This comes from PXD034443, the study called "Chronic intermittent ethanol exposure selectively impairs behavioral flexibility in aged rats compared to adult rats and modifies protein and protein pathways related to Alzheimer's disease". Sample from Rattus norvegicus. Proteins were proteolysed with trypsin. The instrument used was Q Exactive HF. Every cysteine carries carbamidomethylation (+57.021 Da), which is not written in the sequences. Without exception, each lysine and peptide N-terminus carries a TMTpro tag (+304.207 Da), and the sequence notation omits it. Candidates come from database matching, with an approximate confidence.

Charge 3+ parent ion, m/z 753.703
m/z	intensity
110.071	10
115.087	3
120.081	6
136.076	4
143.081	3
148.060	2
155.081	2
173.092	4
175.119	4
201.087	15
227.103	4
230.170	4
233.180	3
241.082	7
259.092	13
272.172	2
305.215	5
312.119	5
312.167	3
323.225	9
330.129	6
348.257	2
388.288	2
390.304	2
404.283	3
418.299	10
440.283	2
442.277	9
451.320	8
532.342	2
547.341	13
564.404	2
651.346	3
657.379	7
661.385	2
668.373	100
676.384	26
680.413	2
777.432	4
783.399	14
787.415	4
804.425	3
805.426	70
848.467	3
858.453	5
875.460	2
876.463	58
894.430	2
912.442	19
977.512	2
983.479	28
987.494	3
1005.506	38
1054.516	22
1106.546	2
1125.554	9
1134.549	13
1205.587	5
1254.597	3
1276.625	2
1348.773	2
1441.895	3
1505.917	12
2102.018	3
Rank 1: LEEEAEEAAAEDPEIGPR [0.99]
Mods: only the fixed ones
Theoretical neutral mass: 2258.0875 Da
Explained intensity: 85%
Backbone bonds with an ion: 15 of 17
Source protein: ArfGAP with GTPase domain, ankyrin repeat and PH domain 1 (Agap1, A0A8I6AWZ3)
Species: Rattus norvegicus
Neutral mass: 2258.087 Da
Assignments:
110.071	10	n/a
115.087	3	internal-AA-CO
120.081	6	n/a
136.076	4	n/a
143.081	3	internal-AA
148.060	2	n/a
155.081	2	internal-GP
173.092	4	internal-EA-CO
175.119	4	y1
201.087	15	internal-EA
227.103	4	internal-PE
230.170	4	n/a
233.180	3	n/a
241.082	7	internal-EE-H2O
259.092	13	internal-EE
272.172	2	y2
305.215	5	tag ion
312.119	5	internal-EEA-H2O
312.167	3	y3-NH3
323.225	9	n/a
330.129	6	internal-EEA
348.257	2	n/a
388.288	2	n/a
390.304	2	a1
404.283	3	n/a
418.299	10	b1
440.283	2	n/a
442.277	9	y4
451.320	8	n/a
532.342	2	n/a
547.341	13	b2
564.404	2	n/a
651.346	3	y6-NH3
657.379	7	n/a
661.385	2	n/a
668.373	100	y6
676.384	26	b3
680.413	2	n/a
777.432	4	a4
783.399	14	y7
787.415	4	b4-H2O
804.425	3	n/a
805.426	70	b4
848.467	3	a5
858.453	5	b5-H2O
875.460	2	n/a
876.463	58	b5
894.430	2	y8-H2O
912.442	19	y8
977.512	2	a6
983.479	28	y9
987.494	3	b6-H2O
1005.506	38	b6
1054.516	22	y10
1106.546	2	n/a
1125.554	9	y11
1134.549	13	b7
1205.587	5	b8
1254.597	3	y12
1276.625	2	b9
1348.773	2	n/a
1441.895	3	n/a
1505.917	12	n/a
2102.018	3	n/a